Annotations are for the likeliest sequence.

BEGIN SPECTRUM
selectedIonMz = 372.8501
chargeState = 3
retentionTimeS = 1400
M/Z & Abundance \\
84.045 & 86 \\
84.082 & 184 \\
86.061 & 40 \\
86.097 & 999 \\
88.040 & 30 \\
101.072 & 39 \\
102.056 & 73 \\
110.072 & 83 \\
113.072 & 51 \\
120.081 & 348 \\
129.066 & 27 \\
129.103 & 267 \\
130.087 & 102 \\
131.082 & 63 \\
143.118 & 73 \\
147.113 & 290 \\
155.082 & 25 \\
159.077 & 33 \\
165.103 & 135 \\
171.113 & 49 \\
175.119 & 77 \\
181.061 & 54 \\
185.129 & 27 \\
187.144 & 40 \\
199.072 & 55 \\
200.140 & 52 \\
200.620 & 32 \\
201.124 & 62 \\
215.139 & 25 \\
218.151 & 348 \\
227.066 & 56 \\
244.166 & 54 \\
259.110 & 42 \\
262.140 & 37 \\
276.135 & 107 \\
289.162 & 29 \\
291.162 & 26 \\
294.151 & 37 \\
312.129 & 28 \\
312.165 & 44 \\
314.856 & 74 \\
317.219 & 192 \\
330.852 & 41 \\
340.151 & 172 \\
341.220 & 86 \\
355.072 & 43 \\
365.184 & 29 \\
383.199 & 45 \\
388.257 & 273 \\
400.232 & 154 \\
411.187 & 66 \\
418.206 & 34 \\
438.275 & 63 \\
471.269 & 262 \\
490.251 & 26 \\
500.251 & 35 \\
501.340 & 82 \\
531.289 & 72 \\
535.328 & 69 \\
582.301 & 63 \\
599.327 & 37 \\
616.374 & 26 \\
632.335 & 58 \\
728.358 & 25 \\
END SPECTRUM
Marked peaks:
147.113,y1
500.251,y4
728.358,y6
171.113,b2
129.103,y1-H2O
130.087,y1-NH3
143.118,a2
84.082,Imm-K-NH3
86.097,Imm-L/I
88.040,Imm-D
110.072,Imm-H
Candidates, best first:
1. LGAM[+15.9949]DIDTHK, probability 0.90
Mods: oxidation on M4; Elemental formula: C46H77N13O17S; Precursor error: +0.3 ppm; Cleavages seen: 4 of 9; Species: Homo sapiens; Neutral mass: 1115.528 Da; Stretches of unproven order: L1-G2, A3-M4, D5-I6, D7-H9

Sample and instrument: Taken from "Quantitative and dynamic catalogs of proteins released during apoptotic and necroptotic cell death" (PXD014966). In terms of species, the sample is from Homo sapiens. Sample conditions: time: 7 h; method: label-free. Protease used: trypsin. The fragmentation method was HCD.